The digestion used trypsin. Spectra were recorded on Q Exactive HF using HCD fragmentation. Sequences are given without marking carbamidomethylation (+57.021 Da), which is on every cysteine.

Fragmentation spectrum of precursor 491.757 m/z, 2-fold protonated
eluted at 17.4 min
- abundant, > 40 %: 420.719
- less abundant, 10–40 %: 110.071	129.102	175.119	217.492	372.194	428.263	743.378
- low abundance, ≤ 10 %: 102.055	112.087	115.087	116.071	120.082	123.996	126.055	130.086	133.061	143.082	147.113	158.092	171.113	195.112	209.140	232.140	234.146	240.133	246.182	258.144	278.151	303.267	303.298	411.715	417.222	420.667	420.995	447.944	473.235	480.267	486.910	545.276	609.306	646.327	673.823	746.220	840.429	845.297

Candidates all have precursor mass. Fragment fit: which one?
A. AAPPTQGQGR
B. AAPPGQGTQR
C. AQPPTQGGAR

A. Count of matched b and y ions: 11 for A, 8 for B and 1 for C.

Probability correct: 99%
Labelled peaks:
y1 +R 175.119
y2 +G 232.140
y4 +GQ 417.222
y5 +Q 545.276
y6 +T 646.327
y7 +P 743.378
y7^2+ 372.194
y8 +P 840.429
y8^2+ 420.719
b2 +AA 143.082
b3 +P 240.133
y1-NH3 158.092
y8-H2O^2+ 411.715
a2 115.087
int PP 195.112
Imm-R-NH3 112.087